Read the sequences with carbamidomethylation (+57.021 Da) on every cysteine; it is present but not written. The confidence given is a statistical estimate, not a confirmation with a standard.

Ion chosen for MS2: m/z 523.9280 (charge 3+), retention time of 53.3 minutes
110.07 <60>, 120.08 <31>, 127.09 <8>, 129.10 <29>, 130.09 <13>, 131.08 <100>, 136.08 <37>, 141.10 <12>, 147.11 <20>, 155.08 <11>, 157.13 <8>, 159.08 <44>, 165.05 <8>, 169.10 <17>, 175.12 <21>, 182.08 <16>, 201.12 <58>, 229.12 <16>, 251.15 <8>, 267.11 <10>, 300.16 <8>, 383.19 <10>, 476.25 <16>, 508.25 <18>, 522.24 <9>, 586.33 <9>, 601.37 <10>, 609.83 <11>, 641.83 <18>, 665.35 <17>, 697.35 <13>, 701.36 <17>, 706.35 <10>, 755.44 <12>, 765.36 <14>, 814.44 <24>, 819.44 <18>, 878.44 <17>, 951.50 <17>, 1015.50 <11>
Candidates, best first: {"SAEGPLHLDM[+15.9949]NITR": "probable, 90%"}
Modifications: oxidation on M10; Error: +0.3 ppm; Share of listed intensity explained: 64%; Bond coverage: 6 of 13; From protein: Chaperone protein DnaK (dnaK, A0A857DFR9); Residues: 260-273; Termini: one end was not made by the enzyme; Order not shown by the fragments: S1-A2, G4-L6, D9-T13
Identified fragments: a2 = 131.08, Imm-H = 110.07, int(LD-CO) = 201.12, b2 = 159.08, y7-CH4SO = 814.44, y1 = 175.12, y11²⁺ = 641.83, y8²⁺ = 508.25, y8-CH4SO = 951.50, y7 = 878.44, y6-CH4SO = 701.36, y8-CH4SO²⁺ = 476.25, int(LD) = 229.12, y6 = 765.36, y12-H2O²⁺ = 697.35, y8 = 1015.50, y11-CH4SO²⁺ = 609.83, int(GP) = 155.08, y12²⁺ = 706.35, y5-CH4SO = 586.33, int(LH) = 251.15, int(GP-CO) = 127.09

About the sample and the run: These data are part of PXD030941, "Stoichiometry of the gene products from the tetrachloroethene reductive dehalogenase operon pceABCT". Sample source (organism): Dehalobacter restrictus. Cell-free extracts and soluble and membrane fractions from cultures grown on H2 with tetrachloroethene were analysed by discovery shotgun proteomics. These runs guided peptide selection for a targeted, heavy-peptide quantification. Protease for the digest: trypsin. Spectra from Orbitrap Exploris 480, fragmentation method HCD.